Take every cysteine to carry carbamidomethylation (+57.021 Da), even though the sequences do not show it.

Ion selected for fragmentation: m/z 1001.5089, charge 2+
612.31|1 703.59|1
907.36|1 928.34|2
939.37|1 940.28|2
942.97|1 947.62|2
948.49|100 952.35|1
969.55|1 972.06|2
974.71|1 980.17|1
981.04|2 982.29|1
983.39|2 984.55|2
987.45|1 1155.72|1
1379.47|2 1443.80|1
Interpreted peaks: no assignments
Leading candidate: not identified
Precursor neutral mass: 2001.003 Da

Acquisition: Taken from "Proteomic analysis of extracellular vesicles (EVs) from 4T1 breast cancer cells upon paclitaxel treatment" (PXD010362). Organism of origin: Mus musculus. Sample details: strain: 4T1; material: extracellular vesicles; treatment: paclitaxel; time: 72 h; medium: EV-depleted medium with 5% FBS. The data come from LTQ Orbitrap Elite. MS2 resolution: low (0.5 m/z tolerance).